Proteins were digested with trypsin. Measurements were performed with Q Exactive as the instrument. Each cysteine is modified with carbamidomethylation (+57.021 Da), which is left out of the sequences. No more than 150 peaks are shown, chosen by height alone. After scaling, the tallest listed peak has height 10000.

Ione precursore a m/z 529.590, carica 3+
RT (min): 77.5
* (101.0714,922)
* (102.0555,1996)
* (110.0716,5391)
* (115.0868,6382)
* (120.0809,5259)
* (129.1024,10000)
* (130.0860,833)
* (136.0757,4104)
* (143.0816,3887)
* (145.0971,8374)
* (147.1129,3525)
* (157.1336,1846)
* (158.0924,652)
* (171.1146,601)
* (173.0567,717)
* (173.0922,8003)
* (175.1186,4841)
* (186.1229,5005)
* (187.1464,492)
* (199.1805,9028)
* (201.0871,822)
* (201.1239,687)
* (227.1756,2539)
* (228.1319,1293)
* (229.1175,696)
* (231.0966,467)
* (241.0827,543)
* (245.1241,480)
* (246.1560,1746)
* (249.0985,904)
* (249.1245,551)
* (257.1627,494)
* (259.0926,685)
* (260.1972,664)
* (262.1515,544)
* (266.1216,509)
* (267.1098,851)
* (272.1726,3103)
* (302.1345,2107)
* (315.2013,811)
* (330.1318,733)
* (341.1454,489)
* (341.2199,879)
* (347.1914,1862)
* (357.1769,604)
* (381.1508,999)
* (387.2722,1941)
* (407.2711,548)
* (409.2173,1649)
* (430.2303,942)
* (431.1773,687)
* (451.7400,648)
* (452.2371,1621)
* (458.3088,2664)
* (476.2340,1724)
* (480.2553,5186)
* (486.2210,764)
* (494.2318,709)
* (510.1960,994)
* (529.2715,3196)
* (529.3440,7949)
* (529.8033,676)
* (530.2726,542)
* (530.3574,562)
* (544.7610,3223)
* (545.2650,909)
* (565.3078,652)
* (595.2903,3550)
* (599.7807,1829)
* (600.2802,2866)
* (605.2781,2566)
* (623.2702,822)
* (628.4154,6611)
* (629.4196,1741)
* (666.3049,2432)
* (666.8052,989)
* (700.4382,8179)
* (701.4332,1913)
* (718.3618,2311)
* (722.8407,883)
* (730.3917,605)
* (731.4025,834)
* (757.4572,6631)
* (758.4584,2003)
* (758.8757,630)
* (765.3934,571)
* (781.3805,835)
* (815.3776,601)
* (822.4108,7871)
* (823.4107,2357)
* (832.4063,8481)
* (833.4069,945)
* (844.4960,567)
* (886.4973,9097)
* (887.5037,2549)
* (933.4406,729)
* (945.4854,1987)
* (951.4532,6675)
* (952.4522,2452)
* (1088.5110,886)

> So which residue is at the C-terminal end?
Arginine, i.e. R.

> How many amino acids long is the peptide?
Residue count: 15.

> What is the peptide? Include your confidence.
#1 AAIDQHEGGLDAFSR (firm, 99%)

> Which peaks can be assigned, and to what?
ion	m/z
y8	822.4108
y9	951.4532
a2	115.0868
Imm-H	110.0716
Imm-F	120.0809
y4	480.2553
y1	175.1186
b2	143.0816
y5	595.2903
y10++	544.7610
y11-NH3++	600.2802
y9 isotope	952.4522
y12++	666.3049
y8 isotope	823.4107
Imm-E	102.0555
y11-H2O++	599.7807
y9++	476.2340
y3	409.2173
internal DQH	381.1508
internal DQHE	510.1960
y12++ isotope	666.8052
Imm-Q	101.0714
y10++ isotope	545.2650
y10	1088.5110
y13++	722.8407
y9-H2O	933.4406
y1-NH3	158.0924
internal IDQ	357.1769
y7	765.3934
y2	262.1515
y2-NH3	245.1241
Probably co-isolated: TAEEVAALVR, charge 2, m/z 529.80; its peaks: b2 173.0922, b3 302.1345, y3 387.2722, b4 431.1773, y4 458.3088, y5 529.3440, y6 628.4154, y7 757.4572, y8 886.4973